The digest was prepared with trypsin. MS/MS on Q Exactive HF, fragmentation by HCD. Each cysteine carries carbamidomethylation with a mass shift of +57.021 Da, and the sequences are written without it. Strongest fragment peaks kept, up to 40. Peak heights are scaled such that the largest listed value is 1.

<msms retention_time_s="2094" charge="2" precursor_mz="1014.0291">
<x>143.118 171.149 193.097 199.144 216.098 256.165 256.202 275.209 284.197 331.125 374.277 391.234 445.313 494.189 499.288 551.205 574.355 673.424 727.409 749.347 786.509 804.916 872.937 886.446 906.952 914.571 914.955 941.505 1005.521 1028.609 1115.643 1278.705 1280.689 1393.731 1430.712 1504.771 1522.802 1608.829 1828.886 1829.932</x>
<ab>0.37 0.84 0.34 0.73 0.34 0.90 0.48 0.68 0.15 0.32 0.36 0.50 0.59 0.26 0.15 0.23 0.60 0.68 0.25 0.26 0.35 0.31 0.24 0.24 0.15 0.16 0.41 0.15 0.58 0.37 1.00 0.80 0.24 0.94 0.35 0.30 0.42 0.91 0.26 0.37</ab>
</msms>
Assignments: y2 +KK 275.21, y3 +V 374.28, y4 +A 445.31, y5 +E 574.36, y6 +V 673.42, y7 +I 786.51, y8 +Q 914.57, y9 +N 1028.61, y10 +S 1115.64, y11 +Y 1278.71, y12 +D 1393.73, y14 +SQ 1608.83, y14^2 804.92, y15^2 +Y 886.45, y16^2 +G 914.96, b2 +VV 199.14, b3 +G 256.17, b7 749.35, y13-17 1504.77, a2 171.15, prec-17^2 1005.52, int(SQ) 216.10, int(SQD) 331.13, int(YSQD) 494.19
Assignment: VVGYSQDYSNQIVEAVKK (almost certain)
Modifications: none; Error: +3.2 ppm; Intensity explained: 74%; Cleavages seen: 14 of 17; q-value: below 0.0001; Residues whose order the peaks leave open: S5-Q6